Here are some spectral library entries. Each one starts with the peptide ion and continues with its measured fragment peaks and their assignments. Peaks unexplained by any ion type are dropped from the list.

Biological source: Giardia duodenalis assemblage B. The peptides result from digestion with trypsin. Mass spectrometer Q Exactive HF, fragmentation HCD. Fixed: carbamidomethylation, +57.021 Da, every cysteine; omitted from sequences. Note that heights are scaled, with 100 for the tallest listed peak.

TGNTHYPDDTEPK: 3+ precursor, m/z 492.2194
m/z 102.055 I 7 = imm(E)
m/z 110.071 I 28 = imm(H)
m/z 129.102 I 92 = y(1)-H2O
m/z 130.087 I 4 = y(1)-NH3
m/z 131.081 I 27 = a(2)
m/z 136.075 I 47 = imm(Y)
m/z 141.066 I 5 = b(2)-H2O
m/z 147.112 I 15 = y(1)
m/z 159.076 I 29 = b(2)
m/z 213.087 I 5 = internal PD
m/z 226.154 I 19 = y(2)-H2O
m/z 239.114 I 11 = internal TH
m/z 244.165 I 100 = y(2)
m/z 301.129 I 10 = internal HY
m/z 328.114 I 8 = internal PDD
m/z 335.146 I 4 = internal NTH-H2O
m/z 353.157 I 8 = internal NTH
m/z 355.198 I 10 = y(3)-H2O
m/z 401.182 I 12 = y(7)^2
m/z 402.179 I 6 = internal THY
m/z 410.180 I 11 = internal GNTH
m/z 474.254 I 22 = y(4)
m/z 511.227 I 12 = b(5)
m/z 516.222 I 7 = internal NTHY
m/z 551.244 I 13 = y(9)^2
m/z 558.205 I 15 = internal PDDTE
m/z 589.284 I 11 = y(5)
m/z 601.778 I 3 = y(10)^2
m/z 650.281 I 7 = y(11)-NH3^2
m/z 658.788 I 8 = y(11)^2
m/z 674.290 I 5 = b(6)
m/z 678.291 I 6 = y(12)-H2O^2
m/z 678.785 I 6 = y(12)-NH3^2
m/z 687.299 I 24 = y(12)^2
m/z 704.311 I 12 = y(6)
m/z 783.348 I 4 = y(7)-H2O
m/z 801.362 I 61 = y(7)
m/z 964.422 I 21 = y(8)
m/z 1101.490 I 4 = y(9)
Confidence: very strong, 99%

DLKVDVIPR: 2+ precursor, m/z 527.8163
m/z 84.081 I 34 = imm(K-NH3)
m/z 86.097 I 100 = imm(L/I)
m/z 112.087 I 3 = imm(R-NH3)
m/z 129.114 I 4 = imm(R)
m/z 158.092 I 3 = y(1)-NH3
m/z 175.119 I 19 = y(1)
m/z 183.149 I 12 = internal IP-CO
m/z 201.123 I 36 = a(2)
m/z 211.144 I 5 = internal IP
m/z 242.185 I 5 = internal LK
m/z 255.145 I 10 = y(2)-NH3
m/z 272.170 I 9 = y(2)
m/z 339.201 I 4 = b(3)-H2O
m/z 357.211 I 4 = b(3)
m/z 385.254 I 6 = y(3)
m/z 405.247 I 6 = y(7)-NH3^2
m/z 413.761 I 22 = y(7)^2
m/z 438.271 I 4 = b(4)-H2O
m/z 456.280 I 14 = b(4)
m/z 470.299 I 10 = y(8)^2
m/z 484.323 I 28 = y(4)
m/z 599.351 I 46 = y(5)
m/z 698.418 I 59 = y(6)
m/z 826.515 I 15 = y(7)
Confidence: very strong, 99%

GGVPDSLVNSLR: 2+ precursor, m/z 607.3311
m/z 86.097 I 57 = imm(L/I)
m/z 115.051 I 12 = b(2)
m/z 169.134 I 5 = internal VP-CO
m/z 173.128 I 8 = internal SL-CO
m/z 175.119 I 30 = y(1)
m/z 185.092 I 18 = internal PD-CO
m/z 186.124 I 7 = a(3)
m/z 197.129 I 6 = internal VP
m/z 201.124 I 7 = internal SL
m/z 213.087 I 38 = internal PD
m/z 214.118 I 19 = b(3)
m/z 288.204 I 4 = y(2)
m/z 300.118 I 22 = internal PDS
m/z 375.236 I 9 = y(3)
m/z 413.204 I 9 = internal PDSL
m/z 489.278 I 29 = y(4)
m/z 491.768 I 17 = y(9)-H2O^2
m/z 500.774 I 100 = y(9)^2
m/z 588.347 I 43 = y(5)
m/z 701.433 I 13 = y(6)
m/z 788.462 I 56 = y(7)
m/z 903.489 I 39 = y(8)
m/z 1000.545 I 61 = y(9)
Confidence: very strong, 99%